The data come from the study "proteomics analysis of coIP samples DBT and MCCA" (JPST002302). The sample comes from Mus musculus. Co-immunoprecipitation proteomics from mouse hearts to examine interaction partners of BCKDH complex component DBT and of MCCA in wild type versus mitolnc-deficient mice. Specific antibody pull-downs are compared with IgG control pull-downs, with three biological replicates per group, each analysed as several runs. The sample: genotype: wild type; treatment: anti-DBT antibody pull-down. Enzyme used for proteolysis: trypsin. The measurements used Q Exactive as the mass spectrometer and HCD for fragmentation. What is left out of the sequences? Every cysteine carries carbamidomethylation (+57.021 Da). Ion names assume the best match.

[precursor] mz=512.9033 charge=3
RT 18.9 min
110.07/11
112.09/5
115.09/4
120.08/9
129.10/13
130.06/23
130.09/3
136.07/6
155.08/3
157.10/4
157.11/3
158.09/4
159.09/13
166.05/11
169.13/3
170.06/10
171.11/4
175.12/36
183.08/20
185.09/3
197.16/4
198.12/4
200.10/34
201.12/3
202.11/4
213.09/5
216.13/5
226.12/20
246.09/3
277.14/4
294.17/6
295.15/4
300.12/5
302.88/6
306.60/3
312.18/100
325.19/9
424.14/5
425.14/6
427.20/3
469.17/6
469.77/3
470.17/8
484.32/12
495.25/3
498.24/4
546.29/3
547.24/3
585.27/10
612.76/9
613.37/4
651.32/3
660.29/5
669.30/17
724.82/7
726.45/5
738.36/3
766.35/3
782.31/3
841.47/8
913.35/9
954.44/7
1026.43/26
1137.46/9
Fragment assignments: none made
Likeliest peptide: not identified
Precursor neutral mass: 1535.688 Da